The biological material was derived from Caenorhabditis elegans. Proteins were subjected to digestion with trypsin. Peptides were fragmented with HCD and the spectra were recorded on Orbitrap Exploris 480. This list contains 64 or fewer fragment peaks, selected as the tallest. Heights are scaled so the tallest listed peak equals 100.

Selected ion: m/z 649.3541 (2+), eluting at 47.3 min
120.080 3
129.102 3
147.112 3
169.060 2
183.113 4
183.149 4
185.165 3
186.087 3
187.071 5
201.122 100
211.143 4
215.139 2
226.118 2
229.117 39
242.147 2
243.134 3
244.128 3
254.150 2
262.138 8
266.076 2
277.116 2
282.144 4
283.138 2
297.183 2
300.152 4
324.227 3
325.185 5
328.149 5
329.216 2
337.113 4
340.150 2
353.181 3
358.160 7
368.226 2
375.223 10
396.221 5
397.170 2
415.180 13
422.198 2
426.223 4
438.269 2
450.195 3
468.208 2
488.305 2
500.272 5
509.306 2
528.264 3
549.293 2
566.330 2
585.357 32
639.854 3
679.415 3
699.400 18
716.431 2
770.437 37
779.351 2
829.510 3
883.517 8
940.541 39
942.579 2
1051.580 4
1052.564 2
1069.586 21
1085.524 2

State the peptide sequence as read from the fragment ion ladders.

Precursor m/z 649.3541, charge 2+, neutral mass 1296.694 Da.

y series | from C-terminus | start H2O + H+ (19.018):
y1 147.112: +128.094 = K
y2 262.138: +115.026 = a mass that would fit D
y3 375.223: +113.085 = L/I
y4 488.305: +113.082 = L/I
y5 585.357: +97.052 = P
y6 699.400: +114.043 = N
y7 770.437: +71.037 = A
y8 883.517: +113.080 = L/I
y9 940.541: +57.024 = G
y10 1069.586: +129.045 = E
From the end of the y ladder to the whole peptide (MH+): 228.11 = a gap consistent with D + L/I, or E + V

b ions, from the N-terminus, starting at a proton (1.007):
b2 229.117: +228.110 = a gap consistent with D + L/I, or E + V, or M + P
b3 358.160: +129.043 = E
b4 415.180: +57.020 = G
b5 528.264: +113.084 = L/I

Result: <228.110>EGLANPLL<115.026>K, incomplete where a mass is shown. L is written for L/I.

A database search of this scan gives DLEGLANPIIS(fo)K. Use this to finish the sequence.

228.110: DL, 228.111 by calculation
115.026: S(fo), 115.027 by calculation
Total: 1296.693 Da calculated, 1296.694 Da from the precursor.

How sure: good, 90%
Matched peaks:
mz,ion
201.122,a2+
229.117,b2+
940.541,y9+
770.437,y7+
585.357,y5+
1069.586,y10+
699.400,y6+
415.180,b4+
375.223,y3+
883.517,y8+
262.138,y2+
358.160,b3+
396.221,int LANP
500.272,a5+
325.185,int NPI
187.071,int EG
300.152,int LEG
211.143,int PI
1051.580,y10-H2O+
282.144,int LEG-H2O
183.149,int PI-CO
186.087,int AN
243.134,int LE
244.128,y2-H2O+
528.264,b5+
129.102,y1-H2O+
147.112,y1+
324.227,int PII
1052.564,y10-NH3+
215.139,int LE-CO
397.170,b4-H2O+
283.138,int ANP
340.150,b3-H2O+
242.147,int GLA
169.060,int EG-H2O
488.305,y4+
438.269,int NPII